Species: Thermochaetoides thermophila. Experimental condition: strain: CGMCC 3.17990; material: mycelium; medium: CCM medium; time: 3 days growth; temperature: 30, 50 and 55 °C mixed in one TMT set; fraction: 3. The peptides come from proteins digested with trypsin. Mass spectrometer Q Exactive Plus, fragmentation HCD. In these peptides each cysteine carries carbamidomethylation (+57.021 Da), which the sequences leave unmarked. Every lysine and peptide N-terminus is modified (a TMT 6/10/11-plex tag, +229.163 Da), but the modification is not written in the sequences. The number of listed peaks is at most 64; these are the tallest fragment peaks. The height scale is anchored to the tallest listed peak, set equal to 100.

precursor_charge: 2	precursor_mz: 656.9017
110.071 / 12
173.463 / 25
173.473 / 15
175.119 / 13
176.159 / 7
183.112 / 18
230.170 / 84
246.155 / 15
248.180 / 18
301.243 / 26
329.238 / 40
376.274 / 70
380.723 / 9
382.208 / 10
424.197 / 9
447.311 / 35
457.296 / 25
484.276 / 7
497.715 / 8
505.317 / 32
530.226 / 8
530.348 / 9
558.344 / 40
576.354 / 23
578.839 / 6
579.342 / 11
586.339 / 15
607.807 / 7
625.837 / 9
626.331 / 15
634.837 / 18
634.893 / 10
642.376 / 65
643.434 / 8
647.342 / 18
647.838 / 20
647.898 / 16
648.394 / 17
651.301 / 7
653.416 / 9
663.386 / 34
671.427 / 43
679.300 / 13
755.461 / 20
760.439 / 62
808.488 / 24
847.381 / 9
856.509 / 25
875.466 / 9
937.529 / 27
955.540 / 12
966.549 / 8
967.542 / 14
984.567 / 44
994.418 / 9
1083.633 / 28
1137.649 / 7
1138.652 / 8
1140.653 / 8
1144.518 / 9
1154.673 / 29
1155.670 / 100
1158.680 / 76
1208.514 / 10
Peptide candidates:
1. VQTIHEK (99%)
Mods: only the fixed ones
Species: Chaetomium thermophilum
Precursor neutral mass: 1311.789 Da
Interpreted peaks: y1 376.274; y2 505.317; y3 642.376; y4 755.461; y5 856.509; y6 984.567; b1 329.238; b2 457.296; b3 558.344; b4 671.427; b5 808.488; b6 937.529; y6-H2O 966.549; y6-NH3 967.542; y6-NH3(2+) 484.276; b4-H2O 653.416; a1 301.243; a3 530.348; a4 643.434; precursor-H2O(2+) 647.898; precursor-NH3(2+) 648.394; imm(H) 110.071; tag ion 230.170